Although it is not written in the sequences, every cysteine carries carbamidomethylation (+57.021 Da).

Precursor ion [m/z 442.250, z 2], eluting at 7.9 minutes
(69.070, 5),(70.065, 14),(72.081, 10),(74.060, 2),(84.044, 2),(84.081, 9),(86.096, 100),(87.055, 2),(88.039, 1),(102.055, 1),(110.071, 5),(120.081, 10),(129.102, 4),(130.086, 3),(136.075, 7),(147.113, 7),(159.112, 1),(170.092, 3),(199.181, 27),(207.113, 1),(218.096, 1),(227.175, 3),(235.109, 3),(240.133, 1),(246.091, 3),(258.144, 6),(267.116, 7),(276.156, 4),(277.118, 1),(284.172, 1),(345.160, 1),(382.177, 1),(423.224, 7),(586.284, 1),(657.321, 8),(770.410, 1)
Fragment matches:
147.113  y1
276.156  y2
423.224  y3
586.284  y4
657.321  y5
770.410  y6
227.175  b2
129.102  y1-H2O
130.086  y1-NH3
258.144  y2-H2O
199.181  a2
207.113  AY-CO internal
235.109  AY internal
277.118  FE internal
382.177  AYF internal
84.044  imm E-H2O
84.081  imm K-NH3
86.096  imm L/I
102.055  imm E
120.081  imm F
136.075  imm Y
Proposed peptide: IIAYFEK, 99%
PTMs: none | Calculated mass: 882.4851 Da | Intensity explained: 79% | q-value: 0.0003 | Neutral mass: 882.485 Da | Residues whose order the peaks leave open: none

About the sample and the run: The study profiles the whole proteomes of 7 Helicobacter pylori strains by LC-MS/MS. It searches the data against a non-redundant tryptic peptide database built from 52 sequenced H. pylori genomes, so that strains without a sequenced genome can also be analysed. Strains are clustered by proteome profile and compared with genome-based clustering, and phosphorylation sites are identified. Conditions of this sample: organism: Helicobacter pylori. The proteins had been digested by trypsin.